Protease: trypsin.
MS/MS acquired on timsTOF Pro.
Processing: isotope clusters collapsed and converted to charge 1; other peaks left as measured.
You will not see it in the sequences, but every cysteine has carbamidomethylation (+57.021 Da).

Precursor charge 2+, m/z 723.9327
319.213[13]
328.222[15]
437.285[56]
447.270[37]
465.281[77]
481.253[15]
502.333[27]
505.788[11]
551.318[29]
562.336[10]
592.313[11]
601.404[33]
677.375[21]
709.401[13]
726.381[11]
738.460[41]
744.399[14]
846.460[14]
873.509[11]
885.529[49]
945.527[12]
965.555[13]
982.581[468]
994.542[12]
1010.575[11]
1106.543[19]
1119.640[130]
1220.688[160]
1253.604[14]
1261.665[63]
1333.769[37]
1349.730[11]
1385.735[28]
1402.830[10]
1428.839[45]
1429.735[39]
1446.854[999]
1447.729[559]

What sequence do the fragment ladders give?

The precursor ion at m/z 723.9327 carries charge 2+, so its neutral mass is 1445.851 Da.

Stepping through the y ions from the C-terminus, beginning from water plus a proton (19.018):
y? 502.333: +483.315 = a gap that this step does not resolve
y? 601.404: +99.071 = V
y? 738.460: +137.056 = H
y? 885.529: +147.069 = F
y? 982.581: +97.052 = P
y? 1119.640: +137.059 = H
y? 1220.688: +101.048 = T
y? 1333.769: +113.081 = L/I
Gap between the last y ion and the whole peptide (MH+): 113.09 = L/I

Take a proton (1.007) as the start and read the b series from the N-terminus:
b? 328.222: +327.215 = a gap that this step does not resolve
b? 465.281: +137.059 = H
b? 562.336: +97.055 = P
b? 709.401: +147.065 = F
b? 846.460: +137.059 = H
b? 945.527: +99.067 = V
Last b ion to whole peptide (MH+, less water): 483.32 = a gap that this step does not resolve

What the steps support is LLTHPFHV[483.315]; they leave the rest open. Mass does not tell L from I, so L stands for either.

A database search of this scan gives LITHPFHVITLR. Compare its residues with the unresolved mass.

Gap 483.315 -> ITLR (483.317)
The peptide's calculated mass is 1445.851 Da.

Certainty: 0.99
Fragment assignments:
- 502.333: y4+
- 601.404: y5+ +V
- 738.460: y6+ +H
- 885.529: y7+ +F
- 982.581: y8+ +P
- 1119.640: y9+ +H
- 1220.688: y10+ +T
- 1333.769: y11+ +I
- 328.222: b3+ +LIT
- 465.281: b4+ +H
- 562.336: b5+ +P
- 709.401: b6+ +F
- 846.460: b7+ +H
- 945.527: b8+ +V
- 965.555: y8-NH3+
- 551.318: y9-H2O++
- 447.270: b4-H2O+
- 437.285: a4+
- 1446.854: precursor+
- 481.253: int PFHV